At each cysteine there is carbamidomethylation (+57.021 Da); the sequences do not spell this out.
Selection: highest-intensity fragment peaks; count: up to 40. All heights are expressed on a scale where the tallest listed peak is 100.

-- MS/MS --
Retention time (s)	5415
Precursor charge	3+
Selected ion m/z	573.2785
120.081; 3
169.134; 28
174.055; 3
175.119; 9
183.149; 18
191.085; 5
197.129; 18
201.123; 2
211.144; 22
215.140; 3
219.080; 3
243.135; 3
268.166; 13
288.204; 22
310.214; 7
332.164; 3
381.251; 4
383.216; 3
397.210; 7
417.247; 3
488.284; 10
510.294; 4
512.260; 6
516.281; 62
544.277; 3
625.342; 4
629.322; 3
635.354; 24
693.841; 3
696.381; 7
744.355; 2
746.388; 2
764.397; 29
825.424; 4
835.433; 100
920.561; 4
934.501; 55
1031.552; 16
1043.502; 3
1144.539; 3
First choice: M(ox)ALELTW(diox)EALEHAR [0.40]; else something unlisted [0.60]
Precursor neutral mass: 1716.814 Da
Identified fragments: 268.166 b(3)-CH4SO, 175.119 y(1), 397.210 b(4)-CH4SO, 696.381 y(6), 512.260 y(4), 191.085 a(2), 825.424 y(7), 510.294 b(5)-CH4SO, 625.342 y(5), 219.080 b(2), 1144.539 y(9), 383.216 y(3), 693.841 y(11) 2+, 629.322 y(10) 2+, 1043.502 y(8), 332.164 b(3)

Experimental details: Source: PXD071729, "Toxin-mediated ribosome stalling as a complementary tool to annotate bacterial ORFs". Organism: Mycobacterium tuberculosis H37Rv. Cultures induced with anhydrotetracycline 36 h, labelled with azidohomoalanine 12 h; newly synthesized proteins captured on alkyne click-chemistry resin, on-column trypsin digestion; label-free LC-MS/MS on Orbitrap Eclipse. The proteins had been digested by trypsin. The experiment used Orbitrap Eclipse as its mass spectrometer.